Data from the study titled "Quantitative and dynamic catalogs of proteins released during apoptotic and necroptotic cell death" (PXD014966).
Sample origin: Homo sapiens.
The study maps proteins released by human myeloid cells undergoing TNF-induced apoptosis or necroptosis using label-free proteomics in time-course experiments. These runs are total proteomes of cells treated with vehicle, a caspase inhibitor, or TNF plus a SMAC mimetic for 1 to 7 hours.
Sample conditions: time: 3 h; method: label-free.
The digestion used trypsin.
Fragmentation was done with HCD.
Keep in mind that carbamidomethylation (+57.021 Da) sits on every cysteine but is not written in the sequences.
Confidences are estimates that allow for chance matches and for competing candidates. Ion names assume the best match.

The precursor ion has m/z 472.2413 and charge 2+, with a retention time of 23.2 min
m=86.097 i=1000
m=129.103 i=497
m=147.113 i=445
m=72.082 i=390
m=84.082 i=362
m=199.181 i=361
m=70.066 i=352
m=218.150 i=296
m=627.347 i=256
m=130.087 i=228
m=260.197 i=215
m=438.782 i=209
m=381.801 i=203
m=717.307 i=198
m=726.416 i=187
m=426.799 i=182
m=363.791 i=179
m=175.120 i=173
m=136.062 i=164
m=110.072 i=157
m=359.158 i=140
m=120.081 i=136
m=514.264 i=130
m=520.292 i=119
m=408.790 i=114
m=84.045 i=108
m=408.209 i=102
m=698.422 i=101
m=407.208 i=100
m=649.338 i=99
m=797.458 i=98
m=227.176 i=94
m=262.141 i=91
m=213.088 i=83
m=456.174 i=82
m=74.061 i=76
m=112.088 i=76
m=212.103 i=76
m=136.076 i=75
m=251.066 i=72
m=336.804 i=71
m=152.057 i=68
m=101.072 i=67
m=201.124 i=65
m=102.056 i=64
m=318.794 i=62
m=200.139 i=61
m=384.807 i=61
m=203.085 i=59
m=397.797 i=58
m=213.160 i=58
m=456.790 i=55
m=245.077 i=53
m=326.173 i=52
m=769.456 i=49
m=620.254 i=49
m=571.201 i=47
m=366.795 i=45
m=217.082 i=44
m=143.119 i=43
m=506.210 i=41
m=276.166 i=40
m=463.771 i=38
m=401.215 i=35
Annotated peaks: {"P immonium": 70.066, "E-H2O immonium": 84.045, "K-NH3 immonium": 84.082, "L/I immonium": 86.097, "E immonium": 102.056, "y1-H2O": 129.103, "y1-NH3": 130.087, "y1": 147.113, "a2": 199.181, "b2": 227.176, "y2": 262.141, "y6++": 359.158, "internal PNED": 456.174, "y4": 506.210, "internal PNEDD": 571.201, "y5": 620.254, "y6": 717.307}
Best match: ILPNEDDK
Chance of being right: 98%
Runners-up: none close
Mods: none
Molecular formula: C40H66N10O16
Calculated monoisotopic mass: 942.4658 Da
Bonds covered: 5 of 7
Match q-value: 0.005
Protein match: Phosphatidylinositol 3,4,5-trisphosphate 5-phosphatase 1 (INPP5D, Q92835)
Protein positions: 55-62
Protein's organism: Homo sapiens
Precursor neutral mass: 942.468 Da
Order taken from the database: E5-D6